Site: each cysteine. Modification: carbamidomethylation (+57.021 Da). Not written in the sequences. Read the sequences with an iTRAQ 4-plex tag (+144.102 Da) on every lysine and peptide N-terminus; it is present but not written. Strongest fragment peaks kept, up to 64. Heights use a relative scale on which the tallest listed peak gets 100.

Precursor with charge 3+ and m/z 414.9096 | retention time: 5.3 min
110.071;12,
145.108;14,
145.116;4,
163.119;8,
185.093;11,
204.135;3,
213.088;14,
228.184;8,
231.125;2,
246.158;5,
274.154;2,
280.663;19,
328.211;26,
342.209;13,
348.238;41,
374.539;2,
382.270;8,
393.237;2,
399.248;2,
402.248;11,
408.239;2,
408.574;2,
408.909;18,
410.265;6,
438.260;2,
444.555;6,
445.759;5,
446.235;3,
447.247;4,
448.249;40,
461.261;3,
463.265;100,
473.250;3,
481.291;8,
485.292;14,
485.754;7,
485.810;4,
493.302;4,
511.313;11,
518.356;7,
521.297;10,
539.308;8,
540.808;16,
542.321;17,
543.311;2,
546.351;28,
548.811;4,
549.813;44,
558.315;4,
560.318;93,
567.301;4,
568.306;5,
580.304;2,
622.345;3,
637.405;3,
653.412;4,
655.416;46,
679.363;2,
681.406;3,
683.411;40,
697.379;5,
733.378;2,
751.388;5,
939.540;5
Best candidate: EKHPDGK
Confidence: 99%
Runners-up: none
Formula: C46[13C]9H91N14[15N]3O15
Explained intensity: 65%
Protein's organism: Homo sapiens
Measured neutral mass: 1241.707 Da
Order taken from the database: G6-K7
Explained peaks: 110.071 imm(H) | 185.093 int PD-28 | 213.088 int PD | 246.158 a1 | 274.154 b1 | 280.663 y4^2 | 342.209 b3^2 | 348.238 y2 | 382.270 int KH-28 | 408.909 parent-18^3 | 410.265 int KH | 446.235 y3-17 | 448.249 b5^2 | 463.265 y3 | 485.292 y6^2 | 518.356 a2 | 546.351 b2 | 560.318 y4 | 622.345 int KHPD | 655.416 a3 | 679.363 y5-18 | 683.411 b3 | 697.379 y5

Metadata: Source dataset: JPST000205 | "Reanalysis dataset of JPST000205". The biological material was derived from Homo sapiens. The sample: strain: HCT116; material: cells; health: colorectal cancer; itraq mix: metastatic clone (116, 117) vs non-metastatic parent clone (114, 115). Protease used: trypsin. Instrument for these spectra: LTQ Orbitrap Velos.